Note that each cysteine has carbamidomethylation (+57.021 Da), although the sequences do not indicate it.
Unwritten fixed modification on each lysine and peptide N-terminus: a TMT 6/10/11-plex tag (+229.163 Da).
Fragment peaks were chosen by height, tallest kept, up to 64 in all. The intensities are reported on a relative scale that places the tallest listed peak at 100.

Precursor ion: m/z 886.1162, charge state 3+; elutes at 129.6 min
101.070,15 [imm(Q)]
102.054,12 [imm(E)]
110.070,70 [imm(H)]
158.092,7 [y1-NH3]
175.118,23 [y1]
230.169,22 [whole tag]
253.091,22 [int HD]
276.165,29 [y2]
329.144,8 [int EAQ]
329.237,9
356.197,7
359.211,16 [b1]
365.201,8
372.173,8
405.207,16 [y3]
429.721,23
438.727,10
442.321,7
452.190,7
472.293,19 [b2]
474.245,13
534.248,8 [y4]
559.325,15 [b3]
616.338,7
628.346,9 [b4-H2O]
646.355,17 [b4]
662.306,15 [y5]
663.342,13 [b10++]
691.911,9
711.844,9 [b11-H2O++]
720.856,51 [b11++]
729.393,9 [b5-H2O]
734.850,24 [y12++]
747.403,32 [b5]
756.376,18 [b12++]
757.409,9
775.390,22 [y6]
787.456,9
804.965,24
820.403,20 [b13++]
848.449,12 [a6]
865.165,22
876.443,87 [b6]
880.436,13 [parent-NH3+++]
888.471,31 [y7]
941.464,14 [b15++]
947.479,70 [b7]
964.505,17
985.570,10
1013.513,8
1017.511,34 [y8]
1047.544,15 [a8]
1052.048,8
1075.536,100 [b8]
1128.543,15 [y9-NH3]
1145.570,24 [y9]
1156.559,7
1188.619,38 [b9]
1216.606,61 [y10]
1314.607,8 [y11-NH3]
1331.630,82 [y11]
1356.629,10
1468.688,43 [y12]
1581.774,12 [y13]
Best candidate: ELSSTEAQLHDAQELLQEETR
Confidence in the match: confident
PTMs: only the fixed ones; Formula: C108[13C]4H183N30[15N]O43; Calculated mass: 2655.3191 Da; Precursor error: +2.9 ppm; Cleavages seen: 20 of 20; From protein: Myosin heavy chain 14 (MYH14, A0ABI8A7B1); Order not shown by the fragments: none

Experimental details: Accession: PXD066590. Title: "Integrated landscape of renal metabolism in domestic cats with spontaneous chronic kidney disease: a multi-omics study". The sample is from Felis catus. Sample details: material: kidney cortex. The enzyme used for digestion was trypsin. The instrument was Orbitrap Fusion Lumos.